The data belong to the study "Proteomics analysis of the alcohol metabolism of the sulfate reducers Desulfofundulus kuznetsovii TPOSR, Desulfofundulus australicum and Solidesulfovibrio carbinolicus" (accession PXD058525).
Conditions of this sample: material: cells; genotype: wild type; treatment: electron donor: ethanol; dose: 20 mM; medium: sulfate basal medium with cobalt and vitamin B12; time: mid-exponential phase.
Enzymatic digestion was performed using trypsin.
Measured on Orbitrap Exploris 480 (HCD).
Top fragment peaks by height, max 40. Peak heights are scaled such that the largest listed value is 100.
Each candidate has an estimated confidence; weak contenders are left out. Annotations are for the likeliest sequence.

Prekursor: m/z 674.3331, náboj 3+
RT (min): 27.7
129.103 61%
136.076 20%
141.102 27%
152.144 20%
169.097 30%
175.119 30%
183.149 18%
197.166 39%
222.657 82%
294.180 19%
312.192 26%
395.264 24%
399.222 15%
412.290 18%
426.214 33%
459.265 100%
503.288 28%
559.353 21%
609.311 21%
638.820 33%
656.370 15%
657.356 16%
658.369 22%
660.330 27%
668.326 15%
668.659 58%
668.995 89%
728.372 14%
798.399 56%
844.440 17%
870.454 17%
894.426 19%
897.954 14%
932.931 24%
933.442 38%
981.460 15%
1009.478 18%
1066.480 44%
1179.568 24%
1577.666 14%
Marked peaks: y1 (175.119) | y3(2+) (222.657) | y13(2+) (798.399) | y16(2+) (932.931) | b4 (426.214) | b14 (1577.666) | y5-17 (728.372) | y7-17 (870.454) | p-18(3+) (668.326) | p-17(3+) (668.659) | immonium Y (136.076) | p-17(3+) isotope (668.995)
Peptide: RGPDMYTNAQAAWDRLR [0.90]
Formula: C86H133N29O26S
Theoretical neutral mass: 2019.9697 Da
Share of listed intensity explained: 37%
Cleavages seen: 4 of 16
Observed mass: 2019.977 Da